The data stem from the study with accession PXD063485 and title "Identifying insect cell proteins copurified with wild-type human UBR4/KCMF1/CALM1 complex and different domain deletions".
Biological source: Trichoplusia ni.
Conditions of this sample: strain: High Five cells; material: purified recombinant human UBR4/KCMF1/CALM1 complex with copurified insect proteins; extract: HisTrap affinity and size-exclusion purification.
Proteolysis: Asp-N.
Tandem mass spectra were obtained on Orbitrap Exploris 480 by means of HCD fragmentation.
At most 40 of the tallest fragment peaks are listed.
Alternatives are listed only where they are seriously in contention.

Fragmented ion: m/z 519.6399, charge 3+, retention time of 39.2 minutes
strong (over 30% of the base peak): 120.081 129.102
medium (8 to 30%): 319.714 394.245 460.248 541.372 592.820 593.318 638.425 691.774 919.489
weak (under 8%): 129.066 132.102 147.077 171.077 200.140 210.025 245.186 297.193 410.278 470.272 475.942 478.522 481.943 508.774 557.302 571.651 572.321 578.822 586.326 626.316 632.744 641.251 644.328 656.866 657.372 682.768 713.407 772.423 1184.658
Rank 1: FKKKEEEPPAKLL 99%
Calculated monoisotopic mass: 1555.8974 Da | Mass error: +0.3 ppm | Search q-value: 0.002 | Protein: Venom dipeptidyl peptidase 4 (LOC113501552, A0A7E5WD01) | Protein positions: 785-797 | Species: Trichoplusia ni
Fragment matches: 132.102 y1 +L; 245.186 y2 +L; 541.372 y5 +PAK; 638.425 y6 +P; 319.714 y6^2; 919.489 b7; 460.248 b7^2; 508.774 b8^2 +P; 557.302 b9^2 +P; 592.820 b10^2 +A; 656.866 b11^2 +K; 713.407 b12^2 +L; 297.193 internal PAK; 394.245 internal PPAK; 410.278 internal PAKL; 120.081 Imm-F; 593.318 b10^2+i; 657.372 b11^2+i